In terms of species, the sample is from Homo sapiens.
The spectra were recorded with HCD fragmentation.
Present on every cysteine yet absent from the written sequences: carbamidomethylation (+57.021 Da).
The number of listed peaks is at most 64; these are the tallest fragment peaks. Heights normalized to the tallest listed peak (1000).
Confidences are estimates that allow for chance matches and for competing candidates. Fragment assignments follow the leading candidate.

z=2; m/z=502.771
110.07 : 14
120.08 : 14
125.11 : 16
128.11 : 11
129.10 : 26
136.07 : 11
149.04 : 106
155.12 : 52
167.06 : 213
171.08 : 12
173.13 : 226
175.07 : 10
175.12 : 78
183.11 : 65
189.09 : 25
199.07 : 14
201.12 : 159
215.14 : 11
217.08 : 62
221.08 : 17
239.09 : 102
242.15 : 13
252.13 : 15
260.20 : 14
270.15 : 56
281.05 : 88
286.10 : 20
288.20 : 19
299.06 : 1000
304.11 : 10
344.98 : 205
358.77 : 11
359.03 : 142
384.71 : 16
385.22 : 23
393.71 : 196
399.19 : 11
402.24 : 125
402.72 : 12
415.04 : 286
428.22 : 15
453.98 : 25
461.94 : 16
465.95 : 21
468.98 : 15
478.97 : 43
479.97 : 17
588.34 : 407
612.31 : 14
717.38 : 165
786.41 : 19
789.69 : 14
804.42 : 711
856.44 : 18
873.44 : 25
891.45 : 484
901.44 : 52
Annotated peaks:
* 175.12 = y1 +R
* 288.20 = y2 +L
* 402.24 = y3 +N
* 588.34 = y5 +SV
* 717.38 = y6 +E
* 804.42 = y7 +S
* 891.45 = y8 +S
* 201.12 = b2 +LS
* 385.22 = y3-NH3
* 786.41 = y7-H2O
* 393.71 = y7-H2O++
* 873.44 = y8-H2O
* 183.11 = b2-H2O
* 270.15 = b3-H2O
* 399.19 = b4-H2O
* 173.13 = a2
* 175.07 = SS internal
* 189.09 = SE-CO internal
* 199.07 = SE-H2O internal
* 217.08 = SE internal
* 286.10 = SSE-H2O internal
* 304.11 = SSE internal
Best hit: LSSESVNLR
Certainty: confident
Other contenders: none
Modified residues: none
Explained intensity: 52%
Cleavages seen: 7 of 8
Source protein: Interferon-related developmental regulator 2 (IFRD2, Q12894)
Position in protein: 269-277
Organism: Homo sapiens
Measured neutral mass: 1003.527 Da